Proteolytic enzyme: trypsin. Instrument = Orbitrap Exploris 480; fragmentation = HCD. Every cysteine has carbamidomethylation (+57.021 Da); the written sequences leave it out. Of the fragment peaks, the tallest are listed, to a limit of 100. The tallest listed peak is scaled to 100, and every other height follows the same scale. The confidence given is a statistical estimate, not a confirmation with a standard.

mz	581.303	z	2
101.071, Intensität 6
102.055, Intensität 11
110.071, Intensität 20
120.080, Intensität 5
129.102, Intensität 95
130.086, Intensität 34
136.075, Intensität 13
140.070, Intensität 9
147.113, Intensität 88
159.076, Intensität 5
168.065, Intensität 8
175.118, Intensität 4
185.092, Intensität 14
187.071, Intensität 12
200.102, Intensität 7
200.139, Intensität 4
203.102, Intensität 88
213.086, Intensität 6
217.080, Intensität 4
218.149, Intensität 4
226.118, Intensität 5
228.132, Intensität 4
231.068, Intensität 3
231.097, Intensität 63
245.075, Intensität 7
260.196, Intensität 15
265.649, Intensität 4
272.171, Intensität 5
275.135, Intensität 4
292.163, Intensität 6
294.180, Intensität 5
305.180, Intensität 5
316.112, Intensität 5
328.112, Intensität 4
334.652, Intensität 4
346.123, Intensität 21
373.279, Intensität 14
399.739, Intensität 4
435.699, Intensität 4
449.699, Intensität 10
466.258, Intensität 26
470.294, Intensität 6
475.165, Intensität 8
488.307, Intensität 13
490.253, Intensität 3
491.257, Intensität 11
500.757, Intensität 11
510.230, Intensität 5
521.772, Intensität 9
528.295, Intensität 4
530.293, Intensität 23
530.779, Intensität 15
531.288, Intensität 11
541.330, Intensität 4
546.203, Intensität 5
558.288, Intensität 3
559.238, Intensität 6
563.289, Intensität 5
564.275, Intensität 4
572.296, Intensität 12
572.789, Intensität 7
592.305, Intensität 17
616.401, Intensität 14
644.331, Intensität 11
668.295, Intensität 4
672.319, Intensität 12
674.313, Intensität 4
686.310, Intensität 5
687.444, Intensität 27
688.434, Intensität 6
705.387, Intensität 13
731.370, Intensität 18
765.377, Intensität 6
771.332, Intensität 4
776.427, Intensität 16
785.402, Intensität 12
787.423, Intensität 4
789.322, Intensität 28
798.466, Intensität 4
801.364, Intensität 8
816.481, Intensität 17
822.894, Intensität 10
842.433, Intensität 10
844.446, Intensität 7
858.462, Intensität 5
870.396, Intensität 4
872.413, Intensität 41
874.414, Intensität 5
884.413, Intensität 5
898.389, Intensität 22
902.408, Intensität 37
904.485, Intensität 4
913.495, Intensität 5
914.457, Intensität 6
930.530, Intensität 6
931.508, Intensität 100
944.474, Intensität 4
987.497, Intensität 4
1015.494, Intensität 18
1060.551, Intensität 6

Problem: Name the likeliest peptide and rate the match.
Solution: TEDEAKDIIK 99%

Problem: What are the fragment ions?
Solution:
- 102.055: immonium E
- 129.102: y1-H2O
- 130.086: y1-NH3
- 147.113: y1
- 200.139: AK internal
- 203.102: a2
- 213.086: b2-H2O
- 217.080: ED-CO internal
- 231.097: b2
- 245.075: ED internal
- 260.196: y2
- 316.112: DEA internal
- 328.112: b3-H2O
- 346.123: b3
- 373.279: y3
- 399.739: y7-H2O^2
- 466.258: y8^2
- 470.294: y4-H2O
- 475.165: b4
- 488.307: y4
- 521.772: y9-H2O^2
- 530.779: y9^2
- 546.203: b5
- 572.296: parent-H2O^2
- 572.789: parent-NH3^2
- 616.401: y5
- 687.444: y6
- 789.322: b7
- 798.466: y7-H2O
- 816.481: y7
- 874.414: a8
- 902.408: b8
- 913.495: y8-H2O
- 931.508: y8
- 987.497: a9
- 1015.494: b9
- 1060.551: y9
Probable co-eluting peptide: PDSRPDTELSNPQSAK [z=3] - y2 218.149, y3 305.180, y5 530.293, y6 644.331, b6 668.295, y7 731.370, y8 844.446, b8 898.389